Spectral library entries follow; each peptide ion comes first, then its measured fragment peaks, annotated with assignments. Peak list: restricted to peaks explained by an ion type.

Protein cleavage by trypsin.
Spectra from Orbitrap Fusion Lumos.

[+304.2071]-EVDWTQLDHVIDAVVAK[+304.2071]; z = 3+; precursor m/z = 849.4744
110.071	42	immonium H
209.139	7	internal-HV-CO
225.098	9	internal-DH-CO
230.113	4	internal-TQ
237.134	7	internal-HV
253.092	6	internal-DH
300.154	3	internal-IDA
305.213	7	tag ion
350.219	3	internal-HVI
352.161	7	internal-DHV
357.177	4	internal-QLD
366.177	5	internal-LDH
399.223	4	internal-VIDA
434.256	15	b1
451.319	50	y1
458.223	4	internal-TQLD
465.245	8	internal-LDHV
522.356	75	y2
533.325	9	b2
621.424	72	y3
628.387	6	y9²⁺
648.351	48	b3
714.856	100	b9²⁺
720.492	27	y4
764.390	44	b10²⁺
791.529	30	y5
820.932	15	b11²⁺
821.433	18	b11²⁺ iso1
834.430	26	b4
878.445	47	b12²⁺
878.946	65	b12²⁺ iso1
906.556	42	y6
913.964	22	b13²⁺
914.464	34	b13²⁺ iso1
917.459	6	b5-H2O
935.478	26	b5
963.497	13	b14²⁺
1013.030	4	b15²⁺
1013.533	7	b15²⁺ iso1
1019.639	51	y7
1045.526	3	b6-H2O
1063.536	22	b6
1118.711	13	y8
1176.620	16	b7
1255.770	4	y9
1273.627	2	b8-H2O
1291.646	77	b8
1370.791	3	y10
1428.702	3	b9
1755.888	1	b12
1756.877	2	b12 iso1
Assignment confidence: 99%